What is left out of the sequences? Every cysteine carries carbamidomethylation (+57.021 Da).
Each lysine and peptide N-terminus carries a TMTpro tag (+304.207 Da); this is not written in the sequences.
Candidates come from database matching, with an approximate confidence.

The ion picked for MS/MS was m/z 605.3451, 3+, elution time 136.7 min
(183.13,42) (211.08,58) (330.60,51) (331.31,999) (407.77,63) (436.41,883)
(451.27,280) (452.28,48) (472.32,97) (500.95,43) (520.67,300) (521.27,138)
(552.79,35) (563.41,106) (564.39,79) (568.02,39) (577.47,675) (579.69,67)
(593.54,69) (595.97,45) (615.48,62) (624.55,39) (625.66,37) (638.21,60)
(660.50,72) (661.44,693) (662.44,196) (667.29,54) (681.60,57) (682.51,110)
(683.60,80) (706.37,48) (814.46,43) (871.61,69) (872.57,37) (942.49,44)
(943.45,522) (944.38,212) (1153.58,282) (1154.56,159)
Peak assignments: 451.27 = y1 | 661.44 = y3 | 331.31 = y3²⁺ | 871.61 = y5 | 436.41 = y5²⁺ | 500.95 = y6²⁺ | 667.29 = b3 | 814.46 = b4 | 943.45 = b5 | 472.32 = b5²⁺ | 520.67 = b6²⁺ | 1153.58 = b7 | 577.47 = b7²⁺ | 682.51 = b9²⁺ | 452.28 = y1 13C | 662.44 = y3 13C | 872.57 = y5 13C | 944.38 = b5 13C | 1154.56 = b7 13C
Plausible peptides:
* ACMFEPLPIK, near certain, 99%
PTMs: only the fixed ones | Calculated monoisotopic mass: 1813.0127 Da | Precursor error: +0.4 ppm | Explained intensity: 82% | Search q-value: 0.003 | Protein match: A-kinase anchor protein 9 (AKAP9, Q99996) | Position in protein: 2764-2773 | Precursor neutral mass: 1813.013 Da | Residues whose order the peaks leave open: A1-M3, P8-I9

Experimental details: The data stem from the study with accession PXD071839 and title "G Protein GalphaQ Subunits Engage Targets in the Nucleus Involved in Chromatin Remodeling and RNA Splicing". Origin (species): Homo sapiens. The sample: strain: HEK293A; material: cells; extract: streptavidin pulldown of biotinylated proteins; multiplexed conditions: Galphaq(Q209L)-TurboID, Galphaq(wild type)-TurboID, TurboID-CaaX control. The protease used was trypsin. Instrument and fragmentation method: Orbitrap Fusion, CID. Fragments were measured at unit resolution, so match them within 0.5 m/z.